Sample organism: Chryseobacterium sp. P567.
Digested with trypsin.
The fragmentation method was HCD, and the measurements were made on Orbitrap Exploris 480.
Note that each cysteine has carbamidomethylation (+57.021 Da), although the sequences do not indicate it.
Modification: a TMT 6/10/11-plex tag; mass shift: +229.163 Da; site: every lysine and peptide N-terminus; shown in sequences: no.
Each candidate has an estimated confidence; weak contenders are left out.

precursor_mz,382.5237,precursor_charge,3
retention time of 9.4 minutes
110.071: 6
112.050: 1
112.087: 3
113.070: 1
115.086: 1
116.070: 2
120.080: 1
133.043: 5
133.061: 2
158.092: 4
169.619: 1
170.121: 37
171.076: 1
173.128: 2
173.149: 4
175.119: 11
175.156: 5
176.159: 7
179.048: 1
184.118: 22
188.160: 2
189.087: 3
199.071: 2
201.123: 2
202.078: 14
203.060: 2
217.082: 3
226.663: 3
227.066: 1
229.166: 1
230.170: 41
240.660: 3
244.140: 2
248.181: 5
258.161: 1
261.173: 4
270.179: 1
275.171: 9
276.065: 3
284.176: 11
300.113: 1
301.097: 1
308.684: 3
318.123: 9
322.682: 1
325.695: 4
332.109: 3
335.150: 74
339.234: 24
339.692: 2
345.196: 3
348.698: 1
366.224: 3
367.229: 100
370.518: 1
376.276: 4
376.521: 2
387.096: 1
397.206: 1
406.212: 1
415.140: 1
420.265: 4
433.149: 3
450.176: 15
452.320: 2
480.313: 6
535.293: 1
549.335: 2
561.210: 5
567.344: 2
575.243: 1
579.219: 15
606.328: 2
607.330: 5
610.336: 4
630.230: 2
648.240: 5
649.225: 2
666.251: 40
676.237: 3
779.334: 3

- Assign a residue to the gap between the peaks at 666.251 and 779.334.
  The observed gap, 113.083, agrees with the residue mass of leucine or isoleucine (L/I), 113.084.

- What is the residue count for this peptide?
  Residues: 7.

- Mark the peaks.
  * 175.119 = y1 +R
* 335.150 = y2 +C
* 450.176 = y3 +D
* 579.219 = y4 +E
* 666.251 = y5 +S
* 779.334 = y6 +L
* 367.229 = b1 +H
* 184.118 = b1++
* 480.313 = b2 +L
* 240.660 = b2++
* 567.344 = b3 +S
* 284.176 = b3++
* 348.698 = b4++ +E
* 406.212 = b5++ +D
* 158.092 = y1-NH3
* 318.123 = y2-NH3
* 433.149 = y3-NH3
* 561.210 = y4-H2O
* 648.240 = y5-H2O
* 649.225 = y5-NH3
* 549.335 = b3-H2O
* 275.171 = b3-H2O++
* 339.692 = b4-H2O++
* 397.206 = b5-H2O++
* 339.234 = a1
* 452.320 = a2
* 376.521 = prec-H2O+++
* 173.128 = int. LS-CO
* 189.087 = int. SE-CO
* 199.071 = int. SE-H2O
* 201.123 = int. LS
* 217.082 = int. SE
* 276.065 = int. DC
* 332.109 = int. SED
* 110.071 = imm H
* 112.087 = imm R-NH3
* 133.043 = imm C(cam)
* 230.170 = tag ion

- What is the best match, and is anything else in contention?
  HLSEDCR, probability 0.99

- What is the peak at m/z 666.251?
  The ion observed at m/z 666.251 is y5. It represents the last 5 residues (SEDCR), charge 1+.

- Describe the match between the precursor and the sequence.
  -0.5 ppm, based on a calculated m/z of 382.5239.